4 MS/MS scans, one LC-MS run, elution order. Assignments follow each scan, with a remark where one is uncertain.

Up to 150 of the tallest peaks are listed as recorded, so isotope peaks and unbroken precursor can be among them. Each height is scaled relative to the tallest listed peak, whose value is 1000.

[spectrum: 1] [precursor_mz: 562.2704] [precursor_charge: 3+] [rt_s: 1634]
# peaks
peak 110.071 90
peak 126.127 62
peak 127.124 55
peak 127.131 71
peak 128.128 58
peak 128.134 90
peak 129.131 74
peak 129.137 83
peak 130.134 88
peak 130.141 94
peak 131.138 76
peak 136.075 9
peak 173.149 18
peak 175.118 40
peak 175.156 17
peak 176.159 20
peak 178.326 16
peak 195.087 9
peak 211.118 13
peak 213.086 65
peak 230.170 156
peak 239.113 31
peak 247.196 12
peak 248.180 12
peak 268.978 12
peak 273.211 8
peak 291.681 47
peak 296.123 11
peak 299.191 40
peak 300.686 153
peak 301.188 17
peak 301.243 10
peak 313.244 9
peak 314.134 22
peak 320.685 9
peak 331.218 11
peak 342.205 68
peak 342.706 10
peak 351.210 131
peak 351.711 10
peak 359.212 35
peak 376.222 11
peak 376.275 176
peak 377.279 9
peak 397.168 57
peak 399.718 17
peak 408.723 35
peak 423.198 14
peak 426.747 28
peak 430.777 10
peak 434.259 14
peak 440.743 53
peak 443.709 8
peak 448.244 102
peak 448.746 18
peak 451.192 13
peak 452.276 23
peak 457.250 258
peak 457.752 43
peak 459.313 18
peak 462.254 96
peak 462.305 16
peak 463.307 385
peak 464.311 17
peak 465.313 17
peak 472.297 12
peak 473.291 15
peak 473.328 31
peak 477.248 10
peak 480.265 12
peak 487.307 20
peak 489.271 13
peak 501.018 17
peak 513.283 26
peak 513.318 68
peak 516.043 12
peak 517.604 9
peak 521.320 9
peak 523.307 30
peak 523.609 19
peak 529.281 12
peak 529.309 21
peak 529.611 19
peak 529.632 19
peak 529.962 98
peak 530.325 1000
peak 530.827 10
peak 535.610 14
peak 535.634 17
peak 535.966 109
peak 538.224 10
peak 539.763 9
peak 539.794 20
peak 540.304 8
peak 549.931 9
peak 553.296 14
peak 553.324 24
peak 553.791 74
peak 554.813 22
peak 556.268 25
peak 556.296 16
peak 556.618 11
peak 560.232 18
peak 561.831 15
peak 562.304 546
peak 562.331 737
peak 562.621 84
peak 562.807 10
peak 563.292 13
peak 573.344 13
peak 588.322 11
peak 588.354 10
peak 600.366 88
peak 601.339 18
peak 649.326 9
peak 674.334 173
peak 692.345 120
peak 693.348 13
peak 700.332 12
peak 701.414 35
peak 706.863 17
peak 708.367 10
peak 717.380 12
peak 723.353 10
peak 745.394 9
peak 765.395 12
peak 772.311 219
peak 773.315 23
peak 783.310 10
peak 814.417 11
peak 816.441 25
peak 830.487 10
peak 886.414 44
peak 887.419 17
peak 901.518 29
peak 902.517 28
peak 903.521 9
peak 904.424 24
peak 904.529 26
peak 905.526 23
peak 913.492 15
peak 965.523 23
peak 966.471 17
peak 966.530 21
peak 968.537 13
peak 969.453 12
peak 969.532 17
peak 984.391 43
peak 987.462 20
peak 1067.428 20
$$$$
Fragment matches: y1 at 376.275, y2 at 463.307, y3 at 600.366, y3²⁺ at 300.686, y4 at 701.414, y4²⁺ at 351.210, y5 at 816.441, y5²⁺ at 408.723, y6 at 913.492, y6²⁺ at 457.250, b1 at 397.168, b2 at 560.232, b4 at 772.311, b6 at 984.391, y3-H2O²⁺ at 291.681, y4-H2O²⁺ at 342.205, y5-H2O²⁺ at 399.718, y6-H2O²⁺ at 448.244, b2-H3PO4 at 462.254, b4-H3PO4 at 674.334, b6-H3PO4 at 886.414, b7-H3PO4 at 987.462, b7-H2O at 1067.428, prec-H3PO4³⁺ at 529.611, prec-H2O³⁺ at 556.268, TH-CO internal at 211.118, PD internal at 213.086, TH internal at 239.113, PDT-H2O internal at 296.123, PDT internal at 314.134, PDTH internal at 451.192, PDTHS internal at 538.224, immonium H at 110.071, immonium Y at 136.075, intact tag at 230.170, reporter at 126.127, reporter at 127.124, reporter at 127.131, reporter at 128.128, reporter at 128.134, reporter at 129.131, reporter at 129.137, reporter at 130.134, reporter at 130.141, reporter at 131.138, y3²⁺ M+1 at 301.188, y4-H2O²⁺ M+1 at 342.706, y4²⁺ M+1 at 351.711, y1 M+1 at 377.279, y6-H2O²⁺ M+1 at 448.746, y6²⁺ M+1 at 457.752, y2 M+1 at 464.311, b4 M+1 at 773.315, b6-H3PO4 M+1 at 887.419
Suggested sequence: (+229.16)-S(+79.97)YPDPDTHSK(+229.16) - 0.99
PTMs: a TMT 6/10/11-plex tag on the N-terminus, phosphorylation on S1 and a TMT 6/10/11-plex tag on K10 | Formula: C65[13C]8H112N15[15N]2O26P | Bond coverage: 8 of 9 | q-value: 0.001 | Observed mass: 1683.789 Da

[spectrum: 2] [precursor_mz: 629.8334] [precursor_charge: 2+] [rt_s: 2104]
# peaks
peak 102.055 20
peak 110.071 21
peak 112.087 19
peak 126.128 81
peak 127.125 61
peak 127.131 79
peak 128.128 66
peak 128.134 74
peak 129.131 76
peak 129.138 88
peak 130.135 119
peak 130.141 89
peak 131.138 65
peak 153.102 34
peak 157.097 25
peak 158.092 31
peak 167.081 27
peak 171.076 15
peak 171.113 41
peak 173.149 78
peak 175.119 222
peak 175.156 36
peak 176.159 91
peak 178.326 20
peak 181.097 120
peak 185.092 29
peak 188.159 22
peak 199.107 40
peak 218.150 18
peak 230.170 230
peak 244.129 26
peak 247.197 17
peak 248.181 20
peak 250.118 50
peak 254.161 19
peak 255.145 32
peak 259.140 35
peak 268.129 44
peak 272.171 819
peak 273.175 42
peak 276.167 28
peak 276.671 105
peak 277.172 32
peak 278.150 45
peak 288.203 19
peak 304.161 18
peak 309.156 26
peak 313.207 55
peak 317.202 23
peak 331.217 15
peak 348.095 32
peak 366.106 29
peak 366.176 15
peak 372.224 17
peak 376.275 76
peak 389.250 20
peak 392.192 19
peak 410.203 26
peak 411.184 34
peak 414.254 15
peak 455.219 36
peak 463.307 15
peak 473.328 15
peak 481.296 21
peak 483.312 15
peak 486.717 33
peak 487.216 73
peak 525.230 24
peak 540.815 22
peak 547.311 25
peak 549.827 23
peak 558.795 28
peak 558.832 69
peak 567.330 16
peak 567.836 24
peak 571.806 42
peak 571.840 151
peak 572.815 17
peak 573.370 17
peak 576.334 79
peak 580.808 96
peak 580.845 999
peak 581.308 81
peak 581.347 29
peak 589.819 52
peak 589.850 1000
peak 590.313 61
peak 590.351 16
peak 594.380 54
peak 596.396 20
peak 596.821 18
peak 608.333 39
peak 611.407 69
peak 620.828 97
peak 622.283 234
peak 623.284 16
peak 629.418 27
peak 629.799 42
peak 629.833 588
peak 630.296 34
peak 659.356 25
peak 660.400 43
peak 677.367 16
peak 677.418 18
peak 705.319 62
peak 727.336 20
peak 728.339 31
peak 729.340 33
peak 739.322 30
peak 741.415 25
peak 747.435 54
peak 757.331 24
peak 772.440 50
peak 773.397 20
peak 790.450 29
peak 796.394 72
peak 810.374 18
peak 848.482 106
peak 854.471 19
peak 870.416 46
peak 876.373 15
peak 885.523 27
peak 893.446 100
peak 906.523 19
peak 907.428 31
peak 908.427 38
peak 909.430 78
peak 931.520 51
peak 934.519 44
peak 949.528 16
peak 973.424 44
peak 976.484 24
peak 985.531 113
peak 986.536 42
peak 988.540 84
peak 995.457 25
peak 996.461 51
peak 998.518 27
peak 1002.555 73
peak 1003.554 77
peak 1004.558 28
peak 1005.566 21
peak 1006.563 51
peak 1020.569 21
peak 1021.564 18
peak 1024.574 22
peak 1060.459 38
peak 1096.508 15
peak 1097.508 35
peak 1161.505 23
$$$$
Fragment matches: y1 at 175.119, y2 at 276.167, y3 at 389.250, y5 at 573.370, y6 at 660.400, y7 at 747.435, y8 at 848.482, b1 at 411.184, b5 at 757.331, b6 at 870.416, y1-NH3 at 158.092, y2-NH3 at 259.140, y3-NH3 at 372.224, b2-H3PO4 at 414.254, b5-H3PO4 at 659.356, b5-H2O at 739.322, b6-H3PO4 at 772.440, b7-H3PO4 at 885.523, a5 at 729.340, prec-H3PO4²⁺ at 580.845, prec-H2O²⁺ at 620.828, prec²⁺ at 629.833, immonium R-NH3 at 112.087, intact tag at 230.170, reporter at 126.128, reporter at 127.125, reporter at 127.131, reporter at 128.128, reporter at 128.134, reporter at 129.131, reporter at 129.138, reporter at 130.135, reporter at 130.141, reporter at 131.138, prec-H3PO4²⁺ M+1 at 581.347
Suggested sequence: (+229.16)-T(+79.97)TSSALLTR - 0.95
PTMs: a TMT 6/10/11-plex tag on the N-terminus and phosphorylation on T1 | Formula: C47[13C]4H93N13[15N]O20P | Bond coverage: 8 of 8 | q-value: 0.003 | Observed mass: 1257.652 Da

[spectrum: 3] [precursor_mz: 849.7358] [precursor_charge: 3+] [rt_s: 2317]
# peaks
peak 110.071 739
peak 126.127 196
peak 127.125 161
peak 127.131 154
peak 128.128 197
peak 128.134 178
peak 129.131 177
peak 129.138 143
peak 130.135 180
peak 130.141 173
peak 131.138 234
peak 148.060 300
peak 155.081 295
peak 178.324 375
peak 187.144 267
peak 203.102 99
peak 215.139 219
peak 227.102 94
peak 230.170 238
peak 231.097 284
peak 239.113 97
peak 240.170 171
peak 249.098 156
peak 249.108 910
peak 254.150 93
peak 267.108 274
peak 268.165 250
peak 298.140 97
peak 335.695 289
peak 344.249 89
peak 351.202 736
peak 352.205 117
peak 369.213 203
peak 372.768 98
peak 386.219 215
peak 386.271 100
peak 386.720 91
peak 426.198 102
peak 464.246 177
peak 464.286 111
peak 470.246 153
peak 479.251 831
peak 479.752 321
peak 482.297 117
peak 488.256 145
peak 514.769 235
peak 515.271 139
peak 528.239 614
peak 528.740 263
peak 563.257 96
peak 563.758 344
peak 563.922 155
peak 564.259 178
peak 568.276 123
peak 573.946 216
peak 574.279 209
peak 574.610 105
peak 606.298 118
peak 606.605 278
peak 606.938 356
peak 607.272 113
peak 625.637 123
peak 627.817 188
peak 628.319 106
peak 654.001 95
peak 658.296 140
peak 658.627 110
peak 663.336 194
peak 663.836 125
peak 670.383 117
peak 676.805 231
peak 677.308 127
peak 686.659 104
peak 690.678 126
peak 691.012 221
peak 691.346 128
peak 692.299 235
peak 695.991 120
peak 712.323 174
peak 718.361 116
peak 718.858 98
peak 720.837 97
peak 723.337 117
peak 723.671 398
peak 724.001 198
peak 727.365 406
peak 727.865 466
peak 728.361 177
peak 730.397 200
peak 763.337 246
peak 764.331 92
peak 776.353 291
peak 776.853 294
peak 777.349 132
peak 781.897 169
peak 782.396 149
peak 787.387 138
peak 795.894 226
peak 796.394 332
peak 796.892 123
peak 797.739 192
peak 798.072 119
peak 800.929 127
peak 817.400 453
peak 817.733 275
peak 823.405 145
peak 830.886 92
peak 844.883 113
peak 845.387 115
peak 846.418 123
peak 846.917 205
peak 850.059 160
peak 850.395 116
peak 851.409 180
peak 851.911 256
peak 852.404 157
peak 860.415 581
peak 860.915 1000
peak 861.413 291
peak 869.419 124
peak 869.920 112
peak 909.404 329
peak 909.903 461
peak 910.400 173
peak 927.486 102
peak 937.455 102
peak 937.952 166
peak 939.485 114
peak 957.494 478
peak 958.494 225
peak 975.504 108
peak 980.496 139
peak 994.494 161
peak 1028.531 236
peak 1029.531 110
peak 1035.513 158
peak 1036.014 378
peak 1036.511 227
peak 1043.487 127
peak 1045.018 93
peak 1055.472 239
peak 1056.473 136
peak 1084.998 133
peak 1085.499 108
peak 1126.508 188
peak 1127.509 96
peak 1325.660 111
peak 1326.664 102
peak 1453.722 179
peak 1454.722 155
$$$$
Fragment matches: y1 at 148.060, y2 at 249.108, y7 at 730.397, b1 at 386.271, b7 at 1055.472, b7²⁺ at 528.239, b8 at 1126.508, b8²⁺ at 563.758, b10²⁺ at 676.805, b11²⁺ at 712.323, b12²⁺ at 776.353, b13²⁺ at 844.883, b14²⁺ at 909.404, y2-H2O at 231.097, y16-H2O²⁺ at 830.886, b4-H3PO4 at 670.383, b4-H3PO4²⁺ at 335.695, b5-H3PO4²⁺ at 386.219, b5-H2O²⁺ at 426.198, b7-H3PO4 at 957.494, b7-H3PO4²⁺ at 479.251, b8-H3PO4 at 1028.531, b8-H3PO4²⁺ at 514.769, b10-H3PO4²⁺ at 627.817, b11-H3PO4 at 1325.660, b11-H3PO4²⁺ at 663.336, b12-H3PO4 at 1453.722, b12-H3PO4²⁺ at 727.365, b13-H3PO4²⁺ at 795.894, b14-H3PO4²⁺ at 860.415, b16-H3PO4²⁺ at 937.455, b18-NH3²⁺ at 1084.998, PG internal at 155.081, IT-CO internal at 187.144, IT internal at 215.139, PE internal at 227.102, HE-CO internal at 239.113, HE-H2O internal at 249.098, HE internal at 267.108, PGI internal at 268.165, APE internal at 298.140, PGIT internal at 369.213, PGITI internal at 482.297, PEAQH internal at 563.257, PEAQHE internal at 692.299, immonium H at 110.071, intact tag at 230.170, reporter at 126.127, reporter at 127.125, reporter at 127.131, reporter at 128.128, reporter at 128.134, reporter at 129.131, reporter at 129.138, reporter at 130.135, reporter at 130.141, reporter at 131.138, b5-H3PO4²⁺ M+1 at 386.720, b7-H3PO4²⁺ M+1 at 479.752, b8-H3PO4²⁺ M+1 at 515.271, b7²⁺ M+1 at 528.740, b8²⁺ M+1 at 564.259, b10-H3PO4²⁺ M+1 at 628.319, b11-H3PO4²⁺ M+1 at 663.836, b10²⁺ M+1 at 677.308, b12-H3PO4²⁺ M+1 at 727.865, b12-H3PO4²⁺ M+2 at 728.361, b12²⁺ M+1 at 776.853, b12²⁺ M+2 at 777.349, b13-H3PO4²⁺ M+1 at 796.394, b13-H3PO4²⁺ M+2 at 796.892, b13²⁺ M+1 at 845.387, b14-H3PO4²⁺ M+1 at 860.915, b14-H3PO4²⁺ M+2 at 861.413, b14²⁺ M+1 at 909.903, b14²⁺ M+2 at 910.400, b16-H3PO4²⁺ M+1 at 937.952, b7-H3PO4 M+1 at 958.494, b8-H3PO4 M+1 at 1029.531, b7 M+1 at 1056.473, b18-NH3²⁺ M+1 at 1085.499, b8 M+1 at 1127.509, b11-H3PO4 M+1 at 1326.664, b12-H3PO4 M+1 at 1454.722
Suggested sequence: (+229.16)-RQSS(+79.97)TADAPEAQHEPGITITE - 0.50; (+229.16)-RQS(+79.97)STADAPEAQHEPGITITE - 0.45
Observed mass: 2546.186 Da

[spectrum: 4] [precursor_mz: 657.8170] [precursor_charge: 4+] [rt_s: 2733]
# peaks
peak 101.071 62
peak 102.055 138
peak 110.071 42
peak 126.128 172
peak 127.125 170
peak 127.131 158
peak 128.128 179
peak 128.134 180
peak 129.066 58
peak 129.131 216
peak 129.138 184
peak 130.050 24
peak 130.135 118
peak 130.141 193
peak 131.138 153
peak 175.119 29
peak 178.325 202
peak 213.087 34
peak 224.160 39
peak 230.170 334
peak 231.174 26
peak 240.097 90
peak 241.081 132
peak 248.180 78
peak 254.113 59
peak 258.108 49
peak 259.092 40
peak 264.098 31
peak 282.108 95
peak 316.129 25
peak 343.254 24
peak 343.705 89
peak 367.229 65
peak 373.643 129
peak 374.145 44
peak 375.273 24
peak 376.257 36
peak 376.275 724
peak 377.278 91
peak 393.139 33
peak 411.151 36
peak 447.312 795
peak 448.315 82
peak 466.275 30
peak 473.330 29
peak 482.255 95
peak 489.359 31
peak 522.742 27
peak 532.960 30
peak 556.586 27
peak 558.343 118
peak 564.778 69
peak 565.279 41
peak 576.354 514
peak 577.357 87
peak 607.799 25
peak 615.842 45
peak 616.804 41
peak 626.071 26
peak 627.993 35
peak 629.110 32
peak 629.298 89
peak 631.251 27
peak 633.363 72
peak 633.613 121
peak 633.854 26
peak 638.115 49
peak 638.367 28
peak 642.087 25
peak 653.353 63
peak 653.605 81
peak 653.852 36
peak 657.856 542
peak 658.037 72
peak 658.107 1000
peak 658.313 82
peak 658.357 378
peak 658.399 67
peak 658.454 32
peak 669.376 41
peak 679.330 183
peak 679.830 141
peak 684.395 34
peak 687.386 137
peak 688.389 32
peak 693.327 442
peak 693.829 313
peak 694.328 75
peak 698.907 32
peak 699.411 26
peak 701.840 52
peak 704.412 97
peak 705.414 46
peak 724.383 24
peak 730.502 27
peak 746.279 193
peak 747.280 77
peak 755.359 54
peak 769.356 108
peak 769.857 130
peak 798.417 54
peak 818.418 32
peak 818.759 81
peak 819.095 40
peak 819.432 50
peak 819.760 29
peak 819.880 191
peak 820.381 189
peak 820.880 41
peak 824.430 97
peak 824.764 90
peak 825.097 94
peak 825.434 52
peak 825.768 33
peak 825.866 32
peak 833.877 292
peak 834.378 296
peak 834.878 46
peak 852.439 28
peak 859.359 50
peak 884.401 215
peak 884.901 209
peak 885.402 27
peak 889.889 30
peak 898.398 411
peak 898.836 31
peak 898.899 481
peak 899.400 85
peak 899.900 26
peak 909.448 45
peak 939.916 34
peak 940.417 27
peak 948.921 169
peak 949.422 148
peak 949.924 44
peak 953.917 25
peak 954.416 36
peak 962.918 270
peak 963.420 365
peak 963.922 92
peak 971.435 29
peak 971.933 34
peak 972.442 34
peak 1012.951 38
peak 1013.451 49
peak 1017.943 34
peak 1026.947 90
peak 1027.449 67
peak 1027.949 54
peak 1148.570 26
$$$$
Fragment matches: y1 at 376.275, b1 at 367.229, b2 at 482.255, b3 at 631.251, b3²⁺ at 316.129, b4 at 746.279, b4²⁺ at 373.643, b5 at 859.359, b7²⁺ at 564.778, b8²⁺ at 629.298, b9²⁺ at 693.327, immonium Q at 101.071, immonium E at 102.055, immonium H at 110.071, intact tag at 230.170, reporter at 126.128, reporter at 127.125, reporter at 127.131, reporter at 128.128, reporter at 128.134, reporter at 129.131, reporter at 129.138, reporter at 130.135, reporter at 130.141, reporter at 131.138, intact tag M+1 at 231.174, b4²⁺ M+1 at 374.145, y1 M+1 at 377.278, b7²⁺ M+1 at 565.279, b9²⁺ M+1 at 693.829, b9²⁺ M+2 at 694.328, b4 M+1 at 747.280
Suggested sequence: (+229.16)-HDC(+45.99)DLLREQYEEEQEGK(+229.16) isolated at M+3 - 0.98
PTMs: a TMT 6/10/11-plex tag on the N-terminus, methylthio (MMTS) blocking on C3 and a TMT 6/10/11-plex tag on K17 | Formula: C104[13C]8H175N27[15N]2O39S2 | Bond coverage: 9 of 16 | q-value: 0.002 | Observed mass: 2627.239 Da (M+3 peak)

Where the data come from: Species of origin: Mus musculus. Sample details: strain: C57BL/6J; material: quadriceps muscle; extract: TiO2 phosphopeptide enrichment (acetyl-lysine flow-through); sex: female; mixed groups: young, aged, aged + Corylin, pooled reference. Digest: trypsin. Instrument | Orbitrap Fusion Lumos.